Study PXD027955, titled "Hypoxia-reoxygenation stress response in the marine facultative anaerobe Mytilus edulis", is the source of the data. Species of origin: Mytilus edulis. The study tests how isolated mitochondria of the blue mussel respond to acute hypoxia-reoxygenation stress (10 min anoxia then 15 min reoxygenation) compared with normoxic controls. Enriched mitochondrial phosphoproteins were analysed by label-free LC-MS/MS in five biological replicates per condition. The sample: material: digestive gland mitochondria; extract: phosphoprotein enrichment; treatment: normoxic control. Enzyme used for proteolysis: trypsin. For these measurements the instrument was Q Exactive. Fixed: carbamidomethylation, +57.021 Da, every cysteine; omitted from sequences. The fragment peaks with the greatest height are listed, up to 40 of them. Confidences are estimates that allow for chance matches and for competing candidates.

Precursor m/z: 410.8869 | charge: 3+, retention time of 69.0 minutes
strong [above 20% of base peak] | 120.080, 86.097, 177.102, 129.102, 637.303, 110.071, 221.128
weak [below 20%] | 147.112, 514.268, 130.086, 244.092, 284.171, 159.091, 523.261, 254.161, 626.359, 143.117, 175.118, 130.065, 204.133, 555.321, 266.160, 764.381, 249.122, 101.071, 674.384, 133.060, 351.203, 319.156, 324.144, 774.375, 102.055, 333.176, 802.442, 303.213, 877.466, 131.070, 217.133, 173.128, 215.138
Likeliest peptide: TFDQIAASIHK
Confidence: 0.99
Modifications: none | Formula: C55H87N15O17 | Cleavages seen: 5 of 10 | Observed mass: 1229.639 Da | Order not shown by the fragments: T1-F2, D3-I5, A7-I9
Annotation: 120.080: F immonium, 86.097: L/I immonium, 129.102: y(1)-H2O, 110.071: H immonium, 221.128: a(2), 147.112: y(1), 130.086: y(1)-NH3, 244.092: DQ internal, 284.171: y(2), 626.359: y(6), 555.321: y(5), 266.160: y(2)-H2O, 249.122: b(2), 101.071: Q immonium